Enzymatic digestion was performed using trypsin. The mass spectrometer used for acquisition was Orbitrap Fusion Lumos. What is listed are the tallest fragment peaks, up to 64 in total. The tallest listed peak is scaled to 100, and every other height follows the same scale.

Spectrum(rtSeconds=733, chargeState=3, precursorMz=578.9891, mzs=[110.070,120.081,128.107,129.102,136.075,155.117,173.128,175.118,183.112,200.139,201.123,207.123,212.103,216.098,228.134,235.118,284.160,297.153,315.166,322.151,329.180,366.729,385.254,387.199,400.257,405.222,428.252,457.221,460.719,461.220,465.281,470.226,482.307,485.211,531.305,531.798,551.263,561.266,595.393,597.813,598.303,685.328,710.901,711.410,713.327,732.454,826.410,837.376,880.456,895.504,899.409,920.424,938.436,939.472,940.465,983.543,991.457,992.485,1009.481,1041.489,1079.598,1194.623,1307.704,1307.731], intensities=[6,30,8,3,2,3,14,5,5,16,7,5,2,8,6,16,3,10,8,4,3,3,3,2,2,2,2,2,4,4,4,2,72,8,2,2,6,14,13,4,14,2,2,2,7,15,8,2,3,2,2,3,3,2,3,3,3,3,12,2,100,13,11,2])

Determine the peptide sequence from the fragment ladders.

The precursor ion (m/z 578.9891, charge 3+) has a neutral mass of 1733.945 Da.

With water plus a proton (19.018) as the starting point, the y ladder from the C-terminus reads:
y1 175.118: +156.100 = R
y3 385.254: +210.136 = a gap that could be L/I + P
y4 482.307: +97.053 = P
y5 595.393: +113.086 = L/I
y6 732.454: +137.061 = H
y7 895.504: +163.050 = Y
y9 1079.598: +184.094 = a gap that could be P + S
y10 1194.623: +115.025 = D
y11 1307.704: +113.081 = L/I
From the final y ion to the full peptide (MH+): 427.25 = a gap, not read here

b series | from N-terminus | start H+ (1.007):
b2 201.123: +200.116 = a gap that could be L/I + S, or T + V
b3 315.166: +114.043 = N
b4 428.252: +113.086 = L/I

Partial sequence: [200.116 Da]NLLD[184.094 Da]YHLP[210.136 Da]R. Mass does not tell L from I, so L stands for either.

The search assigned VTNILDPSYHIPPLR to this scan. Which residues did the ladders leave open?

200.116: VT, 200.116 by calculation
184.094: PS, 184.085 by calculation
210.136: PL, 210.137 by calculation
The whole peptide comes to 1733.946 Da, against 1733.945 measured.

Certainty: confident, 99%
Ion assignments: 175.118 y(1); 385.254 y(3); 482.307 y(4); 595.393 y(5); 732.454 y(6); 366.729 y(6)²⁺; 895.504 y(7); 1079.598 y(9); 1194.623 y(10); 597.813 y(10)²⁺; 1307.704 y(11); 710.901 y(12)²⁺; 201.123 b(2); 315.166 b(3); 428.252 b(4); 465.281 y(4)-NH3; 183.112 b(2)-H2O; 297.153 b(3)-H2O; 173.128 a(2); 400.257 a(4); 200.139 NI-CO internal; 216.098 TN internal; 228.134 NI internal; 329.180 TNI internal; 485.211 PSYH internal; 110.070 immonium H; 136.075 immonium Y